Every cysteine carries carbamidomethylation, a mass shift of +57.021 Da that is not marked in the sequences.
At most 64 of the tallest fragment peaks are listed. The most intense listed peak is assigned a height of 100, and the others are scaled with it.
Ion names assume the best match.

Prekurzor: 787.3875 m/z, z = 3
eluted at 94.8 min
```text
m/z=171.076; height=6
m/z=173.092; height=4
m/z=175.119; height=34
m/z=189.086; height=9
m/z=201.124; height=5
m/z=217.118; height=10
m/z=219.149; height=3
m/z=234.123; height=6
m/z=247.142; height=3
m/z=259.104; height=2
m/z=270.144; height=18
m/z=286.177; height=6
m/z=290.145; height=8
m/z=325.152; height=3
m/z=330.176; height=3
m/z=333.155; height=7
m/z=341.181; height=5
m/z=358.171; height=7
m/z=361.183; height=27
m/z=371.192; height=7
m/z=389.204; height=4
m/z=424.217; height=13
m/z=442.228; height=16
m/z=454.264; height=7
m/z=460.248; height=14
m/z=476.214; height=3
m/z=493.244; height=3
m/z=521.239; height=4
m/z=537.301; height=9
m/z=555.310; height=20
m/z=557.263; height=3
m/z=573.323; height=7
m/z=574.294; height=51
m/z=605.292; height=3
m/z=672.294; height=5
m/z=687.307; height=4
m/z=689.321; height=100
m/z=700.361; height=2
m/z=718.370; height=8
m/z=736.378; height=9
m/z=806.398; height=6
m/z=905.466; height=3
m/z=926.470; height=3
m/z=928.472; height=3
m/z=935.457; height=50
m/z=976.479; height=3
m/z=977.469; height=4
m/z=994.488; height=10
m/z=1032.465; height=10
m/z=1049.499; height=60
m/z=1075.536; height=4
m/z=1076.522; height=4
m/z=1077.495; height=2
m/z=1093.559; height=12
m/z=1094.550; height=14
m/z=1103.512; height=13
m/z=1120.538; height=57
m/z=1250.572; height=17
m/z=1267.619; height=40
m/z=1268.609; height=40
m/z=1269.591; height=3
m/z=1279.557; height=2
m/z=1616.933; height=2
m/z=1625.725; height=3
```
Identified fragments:
175.12,y1
290.15,y2
361.18,y3
574.29,y5
689.32,y6
935.46,y8
1049.50,y9
1120.54,y10
1267.62,y11
189.09,b2
389.20,b4
573.32,b6
736.38,b7
994.49,b10
1093.56,b11
557.26,y5-NH3
672.29,y6-NH3
1032.47,y9-NH3
1103.51,y10-NH3
1250.57,y11-NH3
171.08,b2-H2O
270.14,b3-H2O
371.19,b4-H2O
442.23,b5-H2O
555.31,b6-H2O
718.37,b7-H2O
976.48,b10-H2O
1075.54,b11-H2O
1076.52,b11-NH3
173.09,int TA
201.12,int VT
219.15,int VF-CO
247.14,int VF
259.10,int GSN
286.18,int TAL
333.16,int FAN
358.17,int GSNV
476.21,int NFVD
Ranking: {"TSVTALYGSNVFANFVDNVADR": "99%"}
Modified residues: none
Elemental formula: C104H158N28O35
Precursor error: -1.6 ppm
Bonds covered: 14 of 21
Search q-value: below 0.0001
Species: Sordaria macrospora
Order taken from the database: T1-S2, V3-T4, A5-L6, G8-N10, F15-V16, N18-V19

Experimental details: Taxonomy: Sordaria macrospora. Experimental condition: strain: R19027 (wild type); genotype: wild type; genome: PRJNA391581; material: mycelium; time: 7 days; medium: BMM liquid medium; method: trypsin digestion, pH 8. Proteins were subjected to digestion with trypsin.